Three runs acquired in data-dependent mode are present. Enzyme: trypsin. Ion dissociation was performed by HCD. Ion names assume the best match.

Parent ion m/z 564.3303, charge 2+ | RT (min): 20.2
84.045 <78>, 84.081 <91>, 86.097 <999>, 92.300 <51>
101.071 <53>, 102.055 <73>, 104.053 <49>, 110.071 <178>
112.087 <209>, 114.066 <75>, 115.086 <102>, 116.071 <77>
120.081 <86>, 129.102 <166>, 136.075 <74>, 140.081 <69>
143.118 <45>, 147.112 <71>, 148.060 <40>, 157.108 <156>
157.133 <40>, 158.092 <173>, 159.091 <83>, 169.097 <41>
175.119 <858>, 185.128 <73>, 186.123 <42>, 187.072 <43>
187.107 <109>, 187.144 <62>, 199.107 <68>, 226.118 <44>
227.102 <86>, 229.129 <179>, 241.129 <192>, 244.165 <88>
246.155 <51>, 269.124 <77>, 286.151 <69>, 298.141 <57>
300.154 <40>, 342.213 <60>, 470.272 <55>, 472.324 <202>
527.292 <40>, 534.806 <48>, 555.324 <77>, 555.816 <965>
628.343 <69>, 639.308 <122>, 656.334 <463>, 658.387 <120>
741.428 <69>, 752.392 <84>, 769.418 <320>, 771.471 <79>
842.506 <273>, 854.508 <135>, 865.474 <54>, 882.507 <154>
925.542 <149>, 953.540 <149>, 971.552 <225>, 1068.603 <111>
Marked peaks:
y1	175.119
y2	246.155
y4	472.324
y6	658.387
y7	771.471
y8	842.506
y9	971.552
b2	286.151
b4	470.272
b5	527.292
b6	656.334
b7	769.418
b8	882.507
b9	953.540
y1-H2O	157.108
y1-NH3	158.092
y2-NH3	229.129
y3-NH3	342.213
b2-NH3	269.124
b6-NH3	639.308
b7-NH3	752.392
b8-NH3	865.474
a6	628.343
a7	741.428
a8	854.508
a9	925.542
prec-H2O 2+	555.324
prec-NH3 2+	555.816
int(AL-CO)	157.133
int(AL)	185.128
int(GE)	187.072
int(LGE)	300.154
imm. E-H2O	84.045
imm. L/I	86.097
imm. E	102.055
imm. R-NH3	112.087
Possible sequences:
- REALGELLAR, 99%
Elemental formula: C48H86N16O15
Theoretical neutral mass: 1126.6459 Da
Matched intensity: 76%
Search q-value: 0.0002
Precursor neutral mass: 1126.646 Da
Stretches of unproven order: none